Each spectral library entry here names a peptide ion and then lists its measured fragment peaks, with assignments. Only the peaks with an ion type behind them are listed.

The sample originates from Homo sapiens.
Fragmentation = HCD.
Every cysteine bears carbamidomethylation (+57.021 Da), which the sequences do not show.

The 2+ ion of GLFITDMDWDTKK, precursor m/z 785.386
[120.081,62] imm(F)
[129.103,7] y1-H2O
[130.087,5] y1-NH3
[143.118,11] a2
[147.113,5] y1
[171.113,8] b2
[215.139,4] int IT
[230.150,5] int TK
[233.165,23] int LF-CO
[261.160,8] int LF
[275.208,5] y2
[318.182,100] b3
[344.198,2] int FIT-H2O
[362.208,5] int FIT
[376.256,17] y3
[403.271,13] a4
[431.266,13] b4
[463.151,3] int TDMD
[473.272,1] y4-H2O
[477.236,3] int FITD
[491.282,10] y4
[504.319,5] a5
[514.304,4] b5-H2O
[532.315,11] b5
[570.257,3] y9++
[626.798,6] y10++
[627.300,7] y10++ iso1
[629.329,3] b6-H2O
[647.347,4] b6
[677.363,30] y5
[691.328,1] y11-H2O++
[700.334,12] y11++
[700.833,12] y11++ iso1
[760.371,2] b7-H2O
[776.377,2] parent-H2O++
[776.885,3] parent-H2O++ iso1
[778.386,3] b7
[792.392,14] y6
[893.410,5] b8
[905.418,2] y7-H2O
[923.431,24] y7
[1020.448,3] y8-H2O
[1038.457,36] y8
[1079.489,3] b9
[1121.492,8] y9-H2O
[1139.506,93] y9
[1234.583,2] y10-H2O
[1235.571,2] y10-NH3
[1252.589,24] y10
[1399.652,6] y11
Est. probability: 99%

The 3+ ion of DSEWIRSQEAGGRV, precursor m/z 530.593
[101.071,11] imm(Q)
[102.055,70] imm(E)
[112.087,12] imm(R-NH3)
[115.050,13] int GG
[159.092,73] imm(W)
[175.071,54] a2
[185.056,39] b2-H2O
[199.071,24] int SE-H2O
[203.066,27] b2
[217.081,13] int SE
[257.160,10] y2-NH3
[314.098,31] b3-H2O
[332.109,9] b3
[388.230,31] y4
[459.267,42] y5
[480.254,45] y9++
[528.284,9] y10-NH3++
[536.797,67] y10++
[588.310,20] y6
[621.327,13] y11-NH3++
[629.836,100] y11++
[685.355,10] y12-H2O++
[694.358,27] y12++
[694.859,30] y12++ iso1
[803.401,18] y8
[942.480,11] y9-NH3
Est. probability: 99%

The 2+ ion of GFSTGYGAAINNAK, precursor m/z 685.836
[120.081,56] imm(F)
[129.103,23] y1-H2O
[130.087,6] y1-NH3
[136.076,37] imm(Y)
[147.113,18] y1
[159.077,5] int TG
[161.092,6] int ST-CO
[171.077,16] int ST-H2O
[177.101,59] a2
[189.088,6] int ST
[205.097,38] b2
[274.120,17] b3-H2O
[292.129,20] b3
[332.193,18] y3
[375.166,12] b4-H2O
[446.237,40] y4
[559.320,20] y5
[630.358,37] y6
[701.397,21] y7
[758.417,100] y8
[921.481,34] y9
[978.504,53] y10
[1079.543,15] y11
[1166.576,16] y12
Est. probability: 99%

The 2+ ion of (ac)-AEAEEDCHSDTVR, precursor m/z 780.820
[114.055,39] b1
[175.119,37] y1
[201.087,28] int EA
[241.081,5] int EE-H2O
[243.098,100] b2
[259.093,7] int EE
[286.139,5] a3
[312.120,5] int EAE-H2O
[314.135,76] b3
[330.129,6] int EAE
[357.682,6] y6++
[375.235,45] y3
[437.693,8] y7++
[443.179,20] b4
[445.158,6] int AEED
[490.260,12] y4
[495.215,20] y8++
[550.729,19] y9-H2O++
[559.730,11] y9++
[577.298,44] y5
[615.254,8] y10-H2O++
[624.254,21] y10++
[659.772,27] y11++
[714.356,30] y6
[715.287,6] y12-H2O++
[715.787,8] y12-NH3++
[724.298,11] y12++
[771.814,25] parent-H2O++
[874.383,36] y7
[989.411,35] y8
[1100.433,6] y9-H2O
[1118.447,51] y9
[1247.510,21] y10
[1318.544,22] y11
Est. probability: 99%

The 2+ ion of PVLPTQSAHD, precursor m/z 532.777
[110.073,7] imm(H)
[169.135,73] a2
[183.150,1] int LP-CO
[197.130,100] b2
[209.105,1] int AH
[211.146,1] int LP
[253.095,2] y2-H2O
[271.106,19] y2
[309.159,3] int PTQ-H2O
[310.215,20] b3
[327.168,4] int PTQ
[342.144,5] y3
[378.173,11] y7++
[407.268,1] b4
[414.202,2] int PTQS
[429.176,8] y4
[434.715,6] y8++
[466.259,1] b9++
[485.240,6] int PTQSA
[539.225,2] y5-H2O
[540.210,4] y5-NH3
[557.234,4] y5
[622.301,11] int PTQSAH
[640.280,2] y6-H2O
[658.285,10] y6
[737.325,9] y7-H2O
[755.338,76] y7
[850.412,3] y8-H2O
[868.423,33] y8
[967.493,6] y9
Est. probability: 99%